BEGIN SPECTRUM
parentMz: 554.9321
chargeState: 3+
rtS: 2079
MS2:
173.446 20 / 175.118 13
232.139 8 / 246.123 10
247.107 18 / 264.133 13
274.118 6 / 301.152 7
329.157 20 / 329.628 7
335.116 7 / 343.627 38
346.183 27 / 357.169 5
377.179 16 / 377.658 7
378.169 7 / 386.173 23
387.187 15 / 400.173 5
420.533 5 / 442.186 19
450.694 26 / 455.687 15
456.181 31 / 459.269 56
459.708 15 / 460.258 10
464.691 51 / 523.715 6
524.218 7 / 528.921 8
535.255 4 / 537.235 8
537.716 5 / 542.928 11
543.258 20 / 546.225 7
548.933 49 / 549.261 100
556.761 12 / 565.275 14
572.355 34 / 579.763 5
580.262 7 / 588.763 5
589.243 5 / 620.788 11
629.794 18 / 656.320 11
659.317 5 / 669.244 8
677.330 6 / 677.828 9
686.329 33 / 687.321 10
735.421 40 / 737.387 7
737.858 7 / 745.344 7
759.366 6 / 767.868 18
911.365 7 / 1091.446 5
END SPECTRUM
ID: QYIENIEYLLNGR, carrying a calcium ion in place of two protons (+37.947 Da) at an undetermined site
Confidence: high, 90%
Organism: Fusobacterium nucleatum
Annotated peaks:
y(1): 175.118
y(2): 232.139
a(2): 264.133
b(2)-H2O: 274.118
y(3)-NH3: 329.157
y(3): 346.183
y(4): 459.269
prec-H2O³⁺: 548.933
prec-NH3³⁺: 549.261
y(5): 572.355
y(10)-H2O²⁺: 620.788
y(10)²⁺: 629.794
y(11)-H2O²⁺: 677.330
y(11)-NH3²⁺: 677.828
y(11)²⁺: 686.329
y(6): 735.421
y(12)-NH3²⁺: 759.366
y(12)²⁺: 767.868
b(8): 1091.446

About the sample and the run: This one is from Fusobacterium nucleatum subsp. nucleatum ATCC 23726. Conditions of this sample: strain: ATCC 23726. Digestion: trypsin. Mass spectrometer Orbitrap Fusion, fragmentation HCD.